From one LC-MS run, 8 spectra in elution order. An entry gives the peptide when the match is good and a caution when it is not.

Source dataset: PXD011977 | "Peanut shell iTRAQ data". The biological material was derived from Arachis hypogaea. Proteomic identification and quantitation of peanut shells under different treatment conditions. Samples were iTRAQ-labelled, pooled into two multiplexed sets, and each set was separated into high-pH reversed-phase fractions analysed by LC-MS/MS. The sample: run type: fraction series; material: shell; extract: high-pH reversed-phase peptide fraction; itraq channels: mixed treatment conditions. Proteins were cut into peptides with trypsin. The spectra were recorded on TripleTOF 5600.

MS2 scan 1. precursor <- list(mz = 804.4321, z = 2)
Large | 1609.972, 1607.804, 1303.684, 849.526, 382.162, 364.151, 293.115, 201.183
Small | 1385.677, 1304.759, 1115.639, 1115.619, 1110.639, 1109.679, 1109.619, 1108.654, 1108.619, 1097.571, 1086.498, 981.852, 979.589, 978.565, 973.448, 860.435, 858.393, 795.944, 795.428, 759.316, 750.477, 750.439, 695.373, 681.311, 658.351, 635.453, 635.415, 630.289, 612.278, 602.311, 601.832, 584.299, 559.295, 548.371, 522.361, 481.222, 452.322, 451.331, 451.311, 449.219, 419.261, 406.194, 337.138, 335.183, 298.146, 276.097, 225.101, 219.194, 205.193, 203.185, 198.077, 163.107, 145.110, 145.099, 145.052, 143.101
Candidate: YELSHEVDLAK(itraq8), 0.99
Bonds covered: 8 of 10
From protein: Legume lectin domain-containing protein (Ahy_A09g041451, A0A445BCT0)
Explained peaks: b2 (293.115); b3 (406.194); y1 (451.311); y2 (522.361); y8++ (601.832); b5-H2O (612.278); b5 (630.289); y4 (750.477); b6 (759.316); precursor-H2O++ (795.428); y5 (849.526); b7 (858.393); y6 (978.565); b9 (1086.498); y7 (1115.639)

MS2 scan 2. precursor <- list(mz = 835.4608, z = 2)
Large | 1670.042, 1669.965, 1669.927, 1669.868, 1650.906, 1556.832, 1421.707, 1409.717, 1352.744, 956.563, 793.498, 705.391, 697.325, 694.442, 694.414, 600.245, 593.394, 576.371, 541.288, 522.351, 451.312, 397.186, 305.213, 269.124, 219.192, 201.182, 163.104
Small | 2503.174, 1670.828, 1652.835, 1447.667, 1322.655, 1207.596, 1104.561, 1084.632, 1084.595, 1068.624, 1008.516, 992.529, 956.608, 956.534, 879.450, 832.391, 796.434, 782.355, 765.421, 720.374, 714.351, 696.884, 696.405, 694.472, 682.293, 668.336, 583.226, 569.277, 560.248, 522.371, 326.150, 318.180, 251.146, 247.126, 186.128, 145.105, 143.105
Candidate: IFGPGNQYVTAAK(itraq8), 0.99
Bonds covered: 10 of 12
Explained peaks: int PGN (269.124); tag ion (305.213); b3 (318.180); y1 (451.312); y2 (522.351); int PGNQY (560.248); b6-NH3 (569.277); y3-NH3 (576.371); y3 (593.394); y4 (694.442); y11-NH3++ (696.884); b7-NH3 (697.325); y11++ (705.391); b7 (714.351); y5 (793.498); y6 (956.563); y7 (1084.632); y10 (1352.744); y12 (1556.832)

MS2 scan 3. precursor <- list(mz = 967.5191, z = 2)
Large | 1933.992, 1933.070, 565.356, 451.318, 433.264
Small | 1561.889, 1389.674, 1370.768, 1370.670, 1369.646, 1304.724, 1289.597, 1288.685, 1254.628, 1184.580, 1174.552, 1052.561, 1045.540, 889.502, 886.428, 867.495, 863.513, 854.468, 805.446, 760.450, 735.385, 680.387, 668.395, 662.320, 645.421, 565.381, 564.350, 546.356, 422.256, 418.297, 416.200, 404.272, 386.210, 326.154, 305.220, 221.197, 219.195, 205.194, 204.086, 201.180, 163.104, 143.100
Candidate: (itraq8)-QIVDEYMAN(deam)NK(itraq8), 0.90
Bonds covered: 9 of 10
Explained peaks: b1 (433.264); y1 (451.318); b2 (546.356); y2 (565.356); b3 (645.421); y3 (680.387); b4 (760.450); b5 (889.502); y6 (1045.540); b6 (1052.561); y7 (1174.552); b8 (1254.628); y8 (1289.597); b9 (1369.646); y9-H2O (1370.670)

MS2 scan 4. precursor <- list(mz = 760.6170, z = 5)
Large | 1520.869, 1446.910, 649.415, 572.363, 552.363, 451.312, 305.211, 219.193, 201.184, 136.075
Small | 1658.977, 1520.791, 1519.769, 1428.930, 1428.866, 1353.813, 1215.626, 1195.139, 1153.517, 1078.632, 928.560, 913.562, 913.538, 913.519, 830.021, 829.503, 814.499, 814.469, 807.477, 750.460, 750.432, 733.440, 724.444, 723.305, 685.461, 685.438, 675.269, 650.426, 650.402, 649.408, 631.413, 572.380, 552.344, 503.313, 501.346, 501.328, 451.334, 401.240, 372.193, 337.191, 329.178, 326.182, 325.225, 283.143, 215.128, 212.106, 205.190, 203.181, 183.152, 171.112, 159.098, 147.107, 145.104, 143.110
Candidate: (itraq8)-PVAIELSK(itraq8)PNPQGDNYGPISTVYTPTK(itraq8), 0.90
Bonds covered: 12 of 26
Explained peaks: imm. Y (136.075); tag ion (305.211); int ISTV (401.240); y1 (451.312); b2 (501.328); y2 (552.363); b3 (572.363); y3-H2O (631.413); y3 (649.415); int PQGDNY (675.269); b4 (685.461); y4-NH3 (733.440); y4 (750.460); b5 (814.499); b10++ (829.503); y5 (913.538); b17++ (1195.139); b8-H2O (1428.930); b8 (1446.910)

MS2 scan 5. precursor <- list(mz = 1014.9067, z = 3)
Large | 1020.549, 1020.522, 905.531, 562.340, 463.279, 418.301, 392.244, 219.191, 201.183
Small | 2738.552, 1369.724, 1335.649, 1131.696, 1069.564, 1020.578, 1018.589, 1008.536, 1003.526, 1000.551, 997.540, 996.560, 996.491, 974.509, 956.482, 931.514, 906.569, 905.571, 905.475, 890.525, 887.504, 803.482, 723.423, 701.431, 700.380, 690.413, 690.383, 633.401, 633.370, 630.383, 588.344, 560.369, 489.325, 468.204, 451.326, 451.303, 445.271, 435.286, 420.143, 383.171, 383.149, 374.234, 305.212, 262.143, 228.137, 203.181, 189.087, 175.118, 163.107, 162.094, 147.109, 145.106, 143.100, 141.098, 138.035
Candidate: (itraq8)-SAVAGLSQISENEK(itraq8)N(deam)GFINLVSR, 0.90
Bonds covered: 12 of 22
Explained peaks: y1 (175.118); tag ion (305.212); b1 (392.244); a2 (435.286); b2-H2O (445.271); b2 (463.279); b3 (562.340); y5 (588.344); b5 (690.413); y6 (701.431); b6 (803.482); y8-H2O (887.504); b7 (890.525); y8 (905.531); y9-NH3 (1003.526); b8 (1018.589); y9 (1020.549); b15++ (1069.564)

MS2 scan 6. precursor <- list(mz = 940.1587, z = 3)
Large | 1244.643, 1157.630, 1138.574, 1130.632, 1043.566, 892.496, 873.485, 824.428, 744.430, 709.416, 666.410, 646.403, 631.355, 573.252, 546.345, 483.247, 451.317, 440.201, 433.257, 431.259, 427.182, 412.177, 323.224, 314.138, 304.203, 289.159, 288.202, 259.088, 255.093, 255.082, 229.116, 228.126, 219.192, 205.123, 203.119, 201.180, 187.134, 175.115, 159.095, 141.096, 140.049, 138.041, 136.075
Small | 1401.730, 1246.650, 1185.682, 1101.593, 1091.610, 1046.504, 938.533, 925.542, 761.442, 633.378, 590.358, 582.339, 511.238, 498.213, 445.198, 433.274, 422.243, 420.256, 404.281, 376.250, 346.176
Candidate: (itraq8)-QIYDIYGMEGVNSGLELGATLNR isolated at M+1, 0.95 / (itraq8)-QIYDIYGMEGVN(deam)SGLELGATLNR, 0.05
Bonds covered: 11 of 22
Explained peaks, taking the likeliest candidate: imm. Y (136.075); y2 (289.159); b1 (433.274); b2 (546.345); y6 (631.355); b3 (709.416); y7 (744.430); y8 (873.485); y10 (1043.566); y20-NH3++ (1046.504); y11 (1130.632); b7 (1157.630); y12 (1244.643)

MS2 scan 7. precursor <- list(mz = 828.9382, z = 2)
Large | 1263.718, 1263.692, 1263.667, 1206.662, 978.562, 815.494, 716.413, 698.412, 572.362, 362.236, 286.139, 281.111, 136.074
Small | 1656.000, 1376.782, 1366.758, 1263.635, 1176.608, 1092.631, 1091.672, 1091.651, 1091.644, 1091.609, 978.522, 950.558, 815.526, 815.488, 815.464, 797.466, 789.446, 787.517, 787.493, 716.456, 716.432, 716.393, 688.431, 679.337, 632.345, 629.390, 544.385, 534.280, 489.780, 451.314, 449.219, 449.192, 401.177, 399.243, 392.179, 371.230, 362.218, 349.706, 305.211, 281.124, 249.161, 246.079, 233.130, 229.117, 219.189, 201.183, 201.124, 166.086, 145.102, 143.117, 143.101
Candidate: (itraq8)-GPLGSVYLDGIDF, 0.99
Bonds covered: 11 of 12
From protein: Acidic endochitinase (DS421_19g668200, A0A6B9VCC1)
Explained peaks: imm. Y (136.074); y1 (166.086); int LD-CO (201.124); int LD (229.117); y2 (281.111); int LDG (286.139); tag ion (305.211); b1 (362.236); a3 (544.385); b3 (572.362); b4 (629.390); y6 (679.337); a5 (688.431); b5-H2O (698.412); b5 (716.432); b6 (815.494); a7 (950.558); b7 (978.562); b8 (1091.644); b9 (1206.662); b10 (1263.692); b11 (1376.782)

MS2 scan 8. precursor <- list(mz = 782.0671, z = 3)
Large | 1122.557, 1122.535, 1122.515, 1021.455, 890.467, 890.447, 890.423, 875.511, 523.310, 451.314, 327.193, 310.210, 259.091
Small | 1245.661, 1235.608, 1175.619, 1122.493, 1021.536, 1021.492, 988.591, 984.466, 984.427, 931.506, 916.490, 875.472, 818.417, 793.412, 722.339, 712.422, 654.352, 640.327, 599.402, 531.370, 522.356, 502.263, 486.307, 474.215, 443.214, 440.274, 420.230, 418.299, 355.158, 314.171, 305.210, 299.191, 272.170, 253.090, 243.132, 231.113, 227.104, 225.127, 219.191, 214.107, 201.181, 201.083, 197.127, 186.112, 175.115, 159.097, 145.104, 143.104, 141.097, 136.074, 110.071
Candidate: (itraq8)-DGYSEQIADALFEITLPR isolated at M+2, 0.65
Explained peaks: imm. Y (136.074); y2 (272.170); y4 (486.307); b3 (640.327); y7 (875.511); b6 (984.466); y8 (988.591)